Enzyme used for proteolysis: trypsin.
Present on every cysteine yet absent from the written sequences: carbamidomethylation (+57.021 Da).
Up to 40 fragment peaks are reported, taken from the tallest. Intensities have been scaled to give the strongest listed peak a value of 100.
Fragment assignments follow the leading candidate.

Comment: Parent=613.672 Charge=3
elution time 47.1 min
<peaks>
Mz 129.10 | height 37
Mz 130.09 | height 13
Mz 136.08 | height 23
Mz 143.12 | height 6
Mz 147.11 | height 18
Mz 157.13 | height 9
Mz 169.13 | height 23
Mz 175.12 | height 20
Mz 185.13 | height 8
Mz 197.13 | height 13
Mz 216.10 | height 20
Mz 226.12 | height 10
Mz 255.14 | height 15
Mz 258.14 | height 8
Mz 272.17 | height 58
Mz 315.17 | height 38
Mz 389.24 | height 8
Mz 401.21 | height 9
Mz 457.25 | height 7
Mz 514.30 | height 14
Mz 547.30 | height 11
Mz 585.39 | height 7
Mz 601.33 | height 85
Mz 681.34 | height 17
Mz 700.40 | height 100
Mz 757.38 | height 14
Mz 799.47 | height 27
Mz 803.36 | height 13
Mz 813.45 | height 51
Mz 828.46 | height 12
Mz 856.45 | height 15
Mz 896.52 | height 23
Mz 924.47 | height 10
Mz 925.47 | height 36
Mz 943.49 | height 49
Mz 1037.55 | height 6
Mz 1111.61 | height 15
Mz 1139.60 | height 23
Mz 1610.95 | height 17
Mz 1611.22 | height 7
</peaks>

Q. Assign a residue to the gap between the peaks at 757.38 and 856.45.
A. The difference is 99.07, which corresponds to valine (V), residue mass 99.07.

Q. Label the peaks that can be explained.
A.
ion	m/z
y1	175.12
y2	272.17
y3	401.21
y4	514.30
y5	601.33
y6	700.40
y7	799.47
y8	896.52
b2	185.13
b7	757.38
b8	856.45
b9	943.49
b11	1139.60
y2-NH3	255.14
b9-H2O	925.47
a2	157.13
a8	828.46
a11	1111.61
PV-CO internal	169.13
PV internal	197.13

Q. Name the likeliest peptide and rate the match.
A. LADDRVSVSPVVSIEPR (0.99)